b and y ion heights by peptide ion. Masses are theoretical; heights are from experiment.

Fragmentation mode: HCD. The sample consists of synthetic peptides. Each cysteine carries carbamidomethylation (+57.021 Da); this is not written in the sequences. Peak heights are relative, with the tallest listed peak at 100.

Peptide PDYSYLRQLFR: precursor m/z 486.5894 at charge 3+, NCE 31
175.119 4 y1
213.087 9 b2
416.761 1 y6++
498.293 4 y7++
541.809 14 y8++
563.330 2 y4
623.341 62 y9++
680.854 100 y10++

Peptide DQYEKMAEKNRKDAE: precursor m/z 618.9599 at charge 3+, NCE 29
148.060 21 y1
244.093 43 b2
430.733 14 y7++
596.293 14 y10++
618.321 43 y5
660.340 29 y11++
724.862 36 y12++
806.393 100 y13++
818.891 7 b13++

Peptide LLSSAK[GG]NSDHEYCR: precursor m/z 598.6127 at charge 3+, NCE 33
175.119 5 y1
227.175 18 b2
314.207 1 b3
335.150 5 y2
382.661 3 y5++
483.690 1 y7++
498.213 15 y3
540.712 7 y8++
627.255 12 y4
661.781 22 y9++
697.299 23 y10++
740.815 27 y11++
764.314 20 y5
784.331 100 y12++
840.873 15 y13++
879.341 7 y6
966.373 13 y7
1080.416 23 y8
1322.554 2 y9
1393.591 1 y10

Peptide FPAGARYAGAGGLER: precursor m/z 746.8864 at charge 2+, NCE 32
175.119 100 y1
245.128 17 b2
316.166 6 b3
373.187 4 b4
525.278 5 y10++
538.767 6 b12++
589.307 13 y12++
600.325 15 b6
624.826 11 y13++
659.347 19 y7
659.831 4 b14++
673.352 20 y14++
730.384 23 y8
763.389 4 b7
834.426 5 b8
893.448 43 y9
962.484 6 b10
1019.506 6 b11
1076.527 17 b12
1189.611 12 b13
1318.654 54 b14

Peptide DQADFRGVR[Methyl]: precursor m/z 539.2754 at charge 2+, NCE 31
189.135 16 y1
244.093 13 b2
315.130 2 b3
324.701 83 y5++
345.224 6 y3
382.214 3 y6++
417.733 3 y7++
430.157 2 b4
481.762 100 y8++
733.326 2 b6
889.416 7 b8

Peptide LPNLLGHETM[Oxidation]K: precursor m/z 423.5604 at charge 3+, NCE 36
147.113 39 y1
211.144 13 b2
294.148 26 y2
325.187 100 b3
331.152 24 y5++
359.663 32 y6++
395.196 45 y3
416.205 29 y7++
438.271 8 b4
472.747 13 y8++
524.238 29 y4
529.769 8 y9++
578.295 3 y10++
661.297 24 y5
718.319 66 y6
831.403 39 y7
944.487 5 y8
1058.530 5 y9

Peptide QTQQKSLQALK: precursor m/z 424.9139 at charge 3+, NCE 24
147.113 55 y1
230.114 13 b2
230.150 8 y4++
260.197 17 y2
286.692 10 y5++
330.208 8 y6++
331.234 49 y3
358.172 10 b3
394.255 60 y7++
458.285 32 y8++
459.293 100 y4
486.231 3 b4
507.272 6 b9++
522.314 49 y9++
563.814 11 b10++
572.377 38 y5
572.838 85 y10++
659.409 74 y6
787.504 10 y7
915.562 5 y8

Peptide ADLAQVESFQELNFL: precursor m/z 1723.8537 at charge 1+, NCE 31
300.155 62 b3
371.193 88 b4
499.251 95 b5
598.320 100 b6
727.362 55 b7
814.394 60 b8
961.463 44 b9
1089.521 12 b10
1218.564 44 b11

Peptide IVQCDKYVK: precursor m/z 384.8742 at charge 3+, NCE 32
147.113 100 y1
213.160 15 b2
246.181 33 y2
326.687 2 y5++
406.702 8 y6++
409.245 29 y3
470.731 13 y7++
503.755 2 b8++
520.266 16 y8++
537.340 26 y4
652.366 21 y5
812.397 80 y6
940.456 12 y7

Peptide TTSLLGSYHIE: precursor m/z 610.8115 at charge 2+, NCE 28
148.060 4 y1
203.103 40 b2
261.145 4 y2
290.135 11 b3
398.203 16 y3
403.219 20 b4
409.706 5 y7++
466.248 1 y8++
509.764 2 y9++
516.303 8 b5
560.288 1 y10++
561.267 7 y4
648.299 12 y5
705.320 100 y6
818.404 58 y7
931.488 16 y8
960.479 3 b9
1018.520 48 y9
1119.568 1 y10